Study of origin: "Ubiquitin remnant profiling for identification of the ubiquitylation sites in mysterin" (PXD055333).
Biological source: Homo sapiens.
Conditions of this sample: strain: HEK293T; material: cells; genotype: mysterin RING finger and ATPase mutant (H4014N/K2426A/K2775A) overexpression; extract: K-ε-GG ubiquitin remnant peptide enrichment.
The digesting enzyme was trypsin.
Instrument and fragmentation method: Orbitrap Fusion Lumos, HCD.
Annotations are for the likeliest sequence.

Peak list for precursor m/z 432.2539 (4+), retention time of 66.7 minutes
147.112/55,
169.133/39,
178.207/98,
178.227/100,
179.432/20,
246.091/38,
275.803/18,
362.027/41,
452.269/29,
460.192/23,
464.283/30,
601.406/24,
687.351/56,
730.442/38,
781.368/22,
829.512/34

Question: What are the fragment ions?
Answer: 147.112 -> y1+ +K; 601.406 -> y4+ +K(gg)LV; 730.442 -> y5+ +E; 829.512 -> y6+ +V; 246.091 -> b2+ +MN; 460.192 -> b4+ +VD; 687.351 -> b6+ +KV

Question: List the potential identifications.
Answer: MNVDKVIPVEK(gg)LVK
P(correct): 99%

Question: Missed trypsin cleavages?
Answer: Yes, 1; the enzyme did not cut after K5.

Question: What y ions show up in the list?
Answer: y1, y4, y5 and y6.

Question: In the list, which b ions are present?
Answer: b2, b4 and b6.